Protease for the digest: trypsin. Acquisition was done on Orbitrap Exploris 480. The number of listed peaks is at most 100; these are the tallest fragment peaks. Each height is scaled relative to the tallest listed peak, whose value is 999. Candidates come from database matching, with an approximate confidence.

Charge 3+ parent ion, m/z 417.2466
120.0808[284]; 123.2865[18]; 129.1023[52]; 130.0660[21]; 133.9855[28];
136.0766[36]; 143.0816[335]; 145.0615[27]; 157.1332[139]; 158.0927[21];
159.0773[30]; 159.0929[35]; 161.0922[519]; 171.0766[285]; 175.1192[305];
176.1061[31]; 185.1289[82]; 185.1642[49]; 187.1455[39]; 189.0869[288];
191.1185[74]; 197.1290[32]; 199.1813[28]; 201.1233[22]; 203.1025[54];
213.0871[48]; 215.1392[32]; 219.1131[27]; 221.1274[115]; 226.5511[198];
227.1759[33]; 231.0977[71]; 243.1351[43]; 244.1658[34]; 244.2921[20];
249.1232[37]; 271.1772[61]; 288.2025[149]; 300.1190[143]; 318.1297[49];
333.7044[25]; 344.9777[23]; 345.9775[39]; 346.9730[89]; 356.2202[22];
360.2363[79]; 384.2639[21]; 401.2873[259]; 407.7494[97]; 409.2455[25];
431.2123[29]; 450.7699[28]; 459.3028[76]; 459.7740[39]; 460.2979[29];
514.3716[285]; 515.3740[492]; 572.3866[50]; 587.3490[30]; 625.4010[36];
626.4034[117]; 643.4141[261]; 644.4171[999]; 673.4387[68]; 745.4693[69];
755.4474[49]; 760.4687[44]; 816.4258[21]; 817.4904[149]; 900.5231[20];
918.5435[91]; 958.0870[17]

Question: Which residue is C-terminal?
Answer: Lysine, symbol K.

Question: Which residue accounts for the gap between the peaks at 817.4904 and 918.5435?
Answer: The gap is 101.0531, which matches threonine (T), residue mass 101.0477.

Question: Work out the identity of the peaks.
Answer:
imm(F): 120.0808
y8+: 817.4904
a2+: 157.1332
y9+: 918.5435
b2+: 185.1289
y3+: 360.2363
y4+: 459.3028
y6+: 673.4387
y1-H2O+: 129.1023
y5+: 572.3866
y7+: 760.4687
y9++: 459.7740
y9-H2O++: 450.7699
y8++: 409.2455
y9-H2O+: 900.5231

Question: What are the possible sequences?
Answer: IAFTGSTLVGRK
P(correct): 99%
Lower-ranked matches: none in contention

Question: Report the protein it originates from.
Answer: Aldehyde dehydrogenase (DAEQUDRAFT_751276, A0A165PPI0, Daedalea quercina), residues 241 to 252; number of other genes with the same peptide: 1.

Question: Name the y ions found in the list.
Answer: y3, y4, y5, y6, y7, y8 and y9.

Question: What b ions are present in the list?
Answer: b2.